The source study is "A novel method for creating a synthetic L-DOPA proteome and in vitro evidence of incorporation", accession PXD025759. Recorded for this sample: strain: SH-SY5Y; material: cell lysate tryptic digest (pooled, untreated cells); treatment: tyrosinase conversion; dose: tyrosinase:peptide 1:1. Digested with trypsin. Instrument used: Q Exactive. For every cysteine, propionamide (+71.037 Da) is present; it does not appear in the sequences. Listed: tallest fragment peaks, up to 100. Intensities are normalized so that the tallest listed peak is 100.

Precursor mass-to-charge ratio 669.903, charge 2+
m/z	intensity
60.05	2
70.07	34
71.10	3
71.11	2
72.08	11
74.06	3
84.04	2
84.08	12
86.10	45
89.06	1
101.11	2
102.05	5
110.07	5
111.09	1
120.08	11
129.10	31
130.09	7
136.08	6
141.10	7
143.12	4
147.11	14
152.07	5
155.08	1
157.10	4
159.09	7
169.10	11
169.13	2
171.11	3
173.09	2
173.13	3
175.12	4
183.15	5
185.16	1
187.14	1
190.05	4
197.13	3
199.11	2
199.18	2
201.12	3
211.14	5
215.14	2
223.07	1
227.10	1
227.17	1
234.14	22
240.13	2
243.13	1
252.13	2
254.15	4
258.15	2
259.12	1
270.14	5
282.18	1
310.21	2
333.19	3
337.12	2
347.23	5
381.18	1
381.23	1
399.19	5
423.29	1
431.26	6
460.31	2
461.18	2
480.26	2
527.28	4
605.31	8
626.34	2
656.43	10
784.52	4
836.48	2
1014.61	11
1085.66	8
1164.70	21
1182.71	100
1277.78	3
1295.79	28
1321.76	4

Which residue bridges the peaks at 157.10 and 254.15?
The peaks are 97.05 apart, matching proline (P) with residue mass 97.05.

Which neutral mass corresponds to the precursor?
Subtract 1.00728 from the m/z and multiply the result by 2: 1337.791 Da.

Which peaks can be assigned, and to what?
y11+: 1182.71
L/I immonium: 86.10
P immonium: 70.07
a1+: 129.10
y2+: 234.14
y11-H2O+: 1164.70
y1+: 147.11
K-NH3 immonium: 84.08
y9+: 1014.61
PA internal: 169.10
V immonium: 72.08
y6+: 656.43
y10+: 1085.66
PA-CO internal: 141.10
y1-NH3+: 130.09
PAT internal: 270.14
PATE internal: 399.19
y3+: 347.23
E immonium: 102.05
b2+: 254.15
y7+: 784.52
b1+: 157.10
PATEK internal: 527.28
PV internal: 197.13
LS internal: 201.12
T immonium: 74.06
LS-CO internal: 173.13
PVL internal: 310.21
E-H2O immonium: 84.04
PV-CO internal: 169.13
EK-H2O internal: 240.13
y4+: 460.31
S immonium: 60.05
K immonium: 101.11
PAT-H2O internal: 252.13
AT internal: 173.09
LL-CO internal: 199.18
EK internal: 258.15
LL internal: 227.17
AT-H2O internal: 155.08
PVLL internal: 423.29

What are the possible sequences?
[+43.0058]-LPATEKPVLLSK
Posterior probability: 90%
Not ruled out: none close